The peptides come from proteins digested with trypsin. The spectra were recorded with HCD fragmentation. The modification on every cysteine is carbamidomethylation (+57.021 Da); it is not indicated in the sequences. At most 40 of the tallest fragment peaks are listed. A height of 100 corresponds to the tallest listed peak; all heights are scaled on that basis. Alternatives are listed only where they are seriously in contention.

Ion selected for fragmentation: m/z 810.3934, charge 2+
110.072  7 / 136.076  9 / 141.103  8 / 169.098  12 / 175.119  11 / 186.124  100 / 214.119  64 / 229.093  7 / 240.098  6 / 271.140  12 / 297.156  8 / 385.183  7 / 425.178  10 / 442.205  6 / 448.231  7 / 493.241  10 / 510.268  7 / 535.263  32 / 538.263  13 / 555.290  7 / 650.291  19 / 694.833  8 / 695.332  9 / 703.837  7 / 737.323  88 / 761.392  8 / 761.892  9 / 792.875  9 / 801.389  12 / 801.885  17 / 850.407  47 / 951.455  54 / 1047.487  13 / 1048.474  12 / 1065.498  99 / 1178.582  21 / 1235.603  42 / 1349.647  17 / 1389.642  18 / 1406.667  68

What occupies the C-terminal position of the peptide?
Arginine, symbol R.

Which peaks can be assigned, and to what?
{"a2": 186.124, "y9": 1065.498, "y6": 737.323, "y13": 1406.667, "b2": 214.119, "y8": 951.455, "y7": 850.407, "y11": 1235.603, "y4": 535.263, "y10": 1178.582, "y5": 650.291, "y13-NH3": 1389.642, "precursor-NH3 2+": 801.885, "y12": 1349.647, "b6-NH3": 538.263, "y9-H2O": 1047.487, "y9-NH3": 1048.474, "b3": 271.140, "precursor-H2O 2+": 801.389, "y1": 175.119, "b5-NH3": 425.178, "y13-H2O 2+ iso1": 695.332, "y13-H2O 2+": 694.833, "b6": 555.290, "internal GNG": 229.093, "b4": 385.183, "y13 2+": 703.837, "y3": 448.231, "b5": 442.205}

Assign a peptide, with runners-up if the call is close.
NVGNGLNTLSDSSWR, 99%

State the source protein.
E3 ubiquitin-protein ligase MARCHF7 (MARCHF7, Q9H992), residues 106 to 120.

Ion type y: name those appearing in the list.
y1, y3, y4, y5, y6, y7, y8, y9, y10, y11, y12 and y13.

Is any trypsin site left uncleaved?
Missed cleavages: none.

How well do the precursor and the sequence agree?
The theoretical m/z is 810.3922, which gives an error of +1.4 ppm.